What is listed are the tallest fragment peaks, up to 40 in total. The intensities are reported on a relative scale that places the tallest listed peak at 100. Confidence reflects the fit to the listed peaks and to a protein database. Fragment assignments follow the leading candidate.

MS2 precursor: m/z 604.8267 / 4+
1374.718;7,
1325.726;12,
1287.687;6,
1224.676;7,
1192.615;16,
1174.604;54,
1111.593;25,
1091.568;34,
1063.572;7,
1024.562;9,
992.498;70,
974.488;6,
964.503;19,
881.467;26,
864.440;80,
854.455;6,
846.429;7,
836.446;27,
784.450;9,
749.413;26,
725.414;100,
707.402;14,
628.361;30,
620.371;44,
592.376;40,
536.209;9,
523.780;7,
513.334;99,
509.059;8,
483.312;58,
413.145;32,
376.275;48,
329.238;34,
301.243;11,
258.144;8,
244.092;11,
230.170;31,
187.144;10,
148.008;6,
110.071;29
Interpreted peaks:
- y1, 376.275
- y2, 513.334
- y3, 628.361
- y4, 725.414
- y5, 854.455
- y7, 1024.562
- y8, 1111.593
- y9, 1224.676
- y10, 1325.726
- b1, 329.238
- b3, 483.312
- b4, 620.371
- b5, 749.413
- b6, 864.440
- b7, 992.498
- b8, 1091.568
- b9, 1192.615
- y4-H2O, 707.402
- y5-H2O, 836.446
- b7-H2O, 974.488
- b9-H2O, 1174.604
- b10-H2O, 1287.687
- b11-H2O, 1374.718
- a1, 301.243
- a4, 592.376
- a7, 964.503
- a8, 1063.572
- int(DQ), 244.092
- int(ISG), 258.144
- int(PGHED), 536.209
- imm. H, 110.071
- cleaved tag, 230.170
Shortlist: {"(tmt)-VPGHEDQVTISGLEPDHK(tmt)": "99%"}
Modified residues: a TMT 6/10/11-plex tag on the N-terminus and a TMT 6/10/11-plex tag on K18 | Chemical formula: C100[13C]8H172N26[15N]2O34 | Monoisotopic mass: 2415.2800 Da | Backbone bonds with an ion: 15 of 17 | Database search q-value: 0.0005 | Precursor neutral mass: 2415.278 Da | Order taken from the database: P2-G3, G12-L13

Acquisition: The sample originates from Mus musculus. Conditions of this sample: strain: C57BL/6J; genotype: wild type. Protein cleavage by trypsin. The data come from Orbitrap Fusion Lumos.